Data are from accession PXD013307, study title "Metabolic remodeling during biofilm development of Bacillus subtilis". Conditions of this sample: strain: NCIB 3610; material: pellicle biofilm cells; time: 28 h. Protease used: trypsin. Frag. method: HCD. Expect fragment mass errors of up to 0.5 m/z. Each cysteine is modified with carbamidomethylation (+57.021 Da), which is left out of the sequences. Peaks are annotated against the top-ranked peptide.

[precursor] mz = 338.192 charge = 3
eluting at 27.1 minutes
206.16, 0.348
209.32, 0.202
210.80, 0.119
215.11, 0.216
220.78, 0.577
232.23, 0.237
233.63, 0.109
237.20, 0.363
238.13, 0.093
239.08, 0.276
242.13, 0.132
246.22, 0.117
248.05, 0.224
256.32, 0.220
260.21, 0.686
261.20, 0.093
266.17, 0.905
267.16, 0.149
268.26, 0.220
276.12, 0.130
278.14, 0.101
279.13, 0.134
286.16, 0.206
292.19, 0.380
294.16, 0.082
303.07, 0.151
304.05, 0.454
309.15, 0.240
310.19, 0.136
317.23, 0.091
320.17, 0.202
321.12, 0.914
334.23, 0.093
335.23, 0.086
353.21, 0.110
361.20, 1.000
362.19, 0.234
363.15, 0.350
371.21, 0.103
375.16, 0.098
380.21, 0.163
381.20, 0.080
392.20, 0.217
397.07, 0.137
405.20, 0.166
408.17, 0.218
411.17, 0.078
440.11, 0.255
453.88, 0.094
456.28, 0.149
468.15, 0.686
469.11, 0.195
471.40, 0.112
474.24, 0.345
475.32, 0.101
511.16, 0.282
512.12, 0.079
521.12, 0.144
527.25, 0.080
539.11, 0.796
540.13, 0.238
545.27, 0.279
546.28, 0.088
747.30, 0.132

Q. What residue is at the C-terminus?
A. K, lysine.

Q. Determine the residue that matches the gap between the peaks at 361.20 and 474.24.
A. A difference of 113.04 is observed; it matches leucine or isoleucine (L/I), residue mass 113.08.

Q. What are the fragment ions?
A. {"248.05": "b3-H2O", "260.21": "y2", "266.17": "b3", "361.20": "y3", "362.19": "y3 iso1", "468.15": "b5", "469.11": "b5 iso1", "471.40": "y9^2", "474.24": "y4", "475.32": "y4 iso1", "527.25": "y5-H2O", "539.11": "b6", "540.13": "b6 iso1", "545.27": "y5", "546.28": "y5 iso1", "747.30": "y7"}

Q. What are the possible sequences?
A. AGHAMALTIK (0.99)

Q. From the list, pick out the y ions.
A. y2, y3, y4, y5, y7 and y9.

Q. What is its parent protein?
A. Riboflavin synthase (ribE, P16440), residues 18 to 27.

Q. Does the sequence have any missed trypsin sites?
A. None present.

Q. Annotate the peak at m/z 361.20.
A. The signal at m/z 361.20 corresponds to y3, namely the last 3 residues (TIK), charge 1+.